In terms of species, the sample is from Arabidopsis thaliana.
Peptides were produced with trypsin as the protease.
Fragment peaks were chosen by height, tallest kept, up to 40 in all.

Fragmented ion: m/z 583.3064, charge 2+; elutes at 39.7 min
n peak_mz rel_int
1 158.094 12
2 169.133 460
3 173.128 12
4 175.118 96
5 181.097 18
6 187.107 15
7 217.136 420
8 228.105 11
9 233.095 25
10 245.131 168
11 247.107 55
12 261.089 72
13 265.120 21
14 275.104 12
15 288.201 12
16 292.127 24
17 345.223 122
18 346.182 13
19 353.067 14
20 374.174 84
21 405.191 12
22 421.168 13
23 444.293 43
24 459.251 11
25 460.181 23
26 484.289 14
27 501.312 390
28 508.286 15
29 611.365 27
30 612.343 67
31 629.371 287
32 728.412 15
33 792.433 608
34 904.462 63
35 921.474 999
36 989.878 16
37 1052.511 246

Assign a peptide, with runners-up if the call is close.
LMEYQGVGLR (confidence 0.99)

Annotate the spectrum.
175.12 y1 +R | 288.20 y2 +L | 345.22 y3 +G | 444.29 y4 +V | 501.31 y5 +G | 629.37 y6 +Q | 792.43 y7 +Y | 921.47 y8 +E | 1052.51 y9 +M | 245.13 b2 +LM | 374.17 b3 +E | 158.09 y1-NH3 | 484.29 y5-NH3 | 612.34 y6-NH3 | 217.14 a2 | 346.18 a3 | 233.10 int ME-CO | 261.09 int ME | 292.13 int YQ | 421.17 int EYQ